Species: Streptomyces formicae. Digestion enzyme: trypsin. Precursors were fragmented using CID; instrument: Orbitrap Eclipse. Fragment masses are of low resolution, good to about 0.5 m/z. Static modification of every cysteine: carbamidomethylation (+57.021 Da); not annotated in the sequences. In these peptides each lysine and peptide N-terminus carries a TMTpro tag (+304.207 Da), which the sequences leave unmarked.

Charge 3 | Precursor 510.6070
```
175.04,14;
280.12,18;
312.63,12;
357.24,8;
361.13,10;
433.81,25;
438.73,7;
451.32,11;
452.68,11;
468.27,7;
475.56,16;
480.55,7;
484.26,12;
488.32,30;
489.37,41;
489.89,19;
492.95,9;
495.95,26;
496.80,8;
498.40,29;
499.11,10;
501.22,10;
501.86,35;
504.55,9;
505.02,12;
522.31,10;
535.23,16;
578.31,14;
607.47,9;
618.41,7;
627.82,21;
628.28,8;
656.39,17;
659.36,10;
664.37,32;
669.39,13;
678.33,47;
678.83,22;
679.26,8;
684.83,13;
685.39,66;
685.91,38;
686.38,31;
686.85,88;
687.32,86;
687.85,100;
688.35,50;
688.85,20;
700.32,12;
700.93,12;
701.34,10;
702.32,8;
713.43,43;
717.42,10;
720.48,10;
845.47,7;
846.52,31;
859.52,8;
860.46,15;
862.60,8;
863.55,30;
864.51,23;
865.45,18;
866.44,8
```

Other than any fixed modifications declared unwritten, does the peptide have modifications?
No.

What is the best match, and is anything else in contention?
YRLEECVTR (confident)

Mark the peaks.
175.04 -> y1 +R | 535.23 -> y4 +CVT | 664.37 -> y5 +E | 468.27 -> b1 +Y | 433.81 -> b4 2+ +RLE | 498.40 -> b5 2+ +E | 578.31 -> b6 2+ +C | 627.82 -> b7 2+ +V | 678.33 -> b8 2+ +T | 357.24 -> y3-H2O | 720.48 -> b3-NH3 | 489.37 -> b5-H2O 2+